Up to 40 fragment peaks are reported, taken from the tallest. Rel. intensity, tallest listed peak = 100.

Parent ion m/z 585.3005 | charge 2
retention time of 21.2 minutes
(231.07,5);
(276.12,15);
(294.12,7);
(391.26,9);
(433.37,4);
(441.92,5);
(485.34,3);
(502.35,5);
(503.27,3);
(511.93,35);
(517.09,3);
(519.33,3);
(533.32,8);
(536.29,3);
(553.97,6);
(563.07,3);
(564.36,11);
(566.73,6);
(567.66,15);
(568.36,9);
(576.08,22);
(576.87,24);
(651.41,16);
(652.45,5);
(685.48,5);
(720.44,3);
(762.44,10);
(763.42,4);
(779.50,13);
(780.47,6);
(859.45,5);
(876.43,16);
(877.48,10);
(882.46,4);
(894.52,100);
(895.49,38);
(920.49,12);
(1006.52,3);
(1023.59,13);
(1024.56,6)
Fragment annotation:
| m/z | ion |
|---|---|
| 294.12 | y2 |
| 564.36 | y5 |
| 651.41 | y6 |
| 779.50 | y7 |
| 894.52 | y8 |
| 511.93 | y9 2+ |
| 276.12 | b2 |
| 391.26 | b3 |
| 519.33 | b4 |
| 876.43 | b8 |
| 1023.59 | b9 |
| 762.44 | y7-NH3 |
| 502.35 | b4-NH3 |
| 859.45 | b8-NH3 |
| 1006.52 | b9-NH3 |
| 652.45 | y6 isotope |
| 763.42 | y7-NH3 isotope |
| 780.47 | y7 isotope |
| 895.49 | y8 isotope |
| 1024.56 | b9 isotope |
Putative IDs:
  FKDQSGNVFK 0.99
Formula: C53H80N14O16
Calculated monoisotopic mass: 1168.5877 Da
Mass error: -1.0 ppm
Bond coverage: 7 of 9
Neutral mass: 1168.586 Da
Order taken from the database: G6-V8

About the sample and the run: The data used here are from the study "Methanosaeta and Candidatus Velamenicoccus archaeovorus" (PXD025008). Proteins were digested with trypsin. Instrument and fragmentation method: LTQ Orbitrap Velos, CID. Low-resolution MS/MS; allow 0.5 m/z on fragment masses.